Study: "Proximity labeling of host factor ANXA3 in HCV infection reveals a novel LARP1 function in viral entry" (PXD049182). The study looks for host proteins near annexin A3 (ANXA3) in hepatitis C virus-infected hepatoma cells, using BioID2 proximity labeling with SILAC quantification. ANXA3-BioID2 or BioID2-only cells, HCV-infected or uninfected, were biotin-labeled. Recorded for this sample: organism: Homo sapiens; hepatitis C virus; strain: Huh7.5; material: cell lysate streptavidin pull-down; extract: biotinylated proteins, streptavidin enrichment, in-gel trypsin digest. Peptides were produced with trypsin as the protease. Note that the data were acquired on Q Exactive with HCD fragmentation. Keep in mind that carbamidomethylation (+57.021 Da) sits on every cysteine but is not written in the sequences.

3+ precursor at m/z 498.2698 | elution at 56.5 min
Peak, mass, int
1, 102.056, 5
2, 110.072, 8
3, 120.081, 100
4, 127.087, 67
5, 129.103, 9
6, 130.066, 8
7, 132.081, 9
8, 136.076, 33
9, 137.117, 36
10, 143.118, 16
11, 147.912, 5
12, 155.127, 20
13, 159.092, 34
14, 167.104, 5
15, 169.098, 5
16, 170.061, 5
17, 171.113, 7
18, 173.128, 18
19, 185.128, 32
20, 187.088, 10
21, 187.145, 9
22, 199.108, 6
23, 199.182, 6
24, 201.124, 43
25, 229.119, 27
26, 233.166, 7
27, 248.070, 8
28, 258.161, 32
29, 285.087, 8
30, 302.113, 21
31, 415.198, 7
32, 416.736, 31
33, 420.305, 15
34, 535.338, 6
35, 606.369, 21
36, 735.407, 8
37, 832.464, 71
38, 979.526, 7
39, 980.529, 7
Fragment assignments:
185.128  y1 +R(+10)
420.305  y3 +K(+8)V
535.338  y4 +D
606.369  y5 +A
735.407  y6 +E
832.464  y7 +P
416.736  y7^2
979.526  y8 +F
258.161  a2
201.124  internal DL-CO
229.119  internal DL
302.113  internal WD
415.198  internal WDL
102.056  immonium E
120.081  immonium F
159.092  immonium W
980.529  y8 13C
Best match: VWDLFPEADK(+8)VR(+10), 0.99
Modifications: a heavy SILAC label on K10 and a heavy SILAC label on R12
Error: +2.3 ppm
Precursor neutral mass: 1491.788 Da